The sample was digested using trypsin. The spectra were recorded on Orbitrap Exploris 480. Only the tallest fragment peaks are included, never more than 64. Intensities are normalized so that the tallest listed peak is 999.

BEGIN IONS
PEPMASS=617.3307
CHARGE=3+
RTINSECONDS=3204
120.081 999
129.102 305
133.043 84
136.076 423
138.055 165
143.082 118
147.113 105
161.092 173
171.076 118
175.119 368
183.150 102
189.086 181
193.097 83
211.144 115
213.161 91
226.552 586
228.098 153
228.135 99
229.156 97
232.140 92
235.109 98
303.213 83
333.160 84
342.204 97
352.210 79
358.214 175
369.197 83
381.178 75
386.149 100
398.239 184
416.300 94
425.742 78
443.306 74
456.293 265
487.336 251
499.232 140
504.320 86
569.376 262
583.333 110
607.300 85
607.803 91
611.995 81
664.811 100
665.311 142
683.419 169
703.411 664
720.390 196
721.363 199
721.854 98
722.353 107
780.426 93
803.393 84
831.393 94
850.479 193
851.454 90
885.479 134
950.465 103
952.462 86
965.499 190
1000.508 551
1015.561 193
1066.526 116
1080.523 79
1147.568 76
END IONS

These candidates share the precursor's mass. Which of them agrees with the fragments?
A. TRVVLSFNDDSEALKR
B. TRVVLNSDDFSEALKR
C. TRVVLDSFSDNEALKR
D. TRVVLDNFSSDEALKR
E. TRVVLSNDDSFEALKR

Answer: B
b and y ions that find a matching peak: 9 for A, 16 for B, 6 for C, 6 for D and 12 for E.

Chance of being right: 99%
Peak annotations: 120.081 = imm(F); 703.411 = y6; 1000.508 = b9; 175.119 = y1; 456.293 = b4; 569.376 = b5; 487.336 = y4; 850.479 = y7; 965.499 = y8; 683.419 = b6; 885.479 = b8; 228.135 = int(LN); 235.109 = int(FS); 416.300 = y3; 213.161 = int(VL); 303.213 = y2; 1080.523 = y9; 352.210 = y6²⁺; 425.742 = y7²⁺; 1147.568 = b10
Likely interfering peptide: STGYLDFNTMHTLHGR/3 at m/z 617.29, with 189.086 = b2; 232.140 = y2; 369.197 = y3; 583.333 = y5; 720.390 = y6; 1066.526 = y9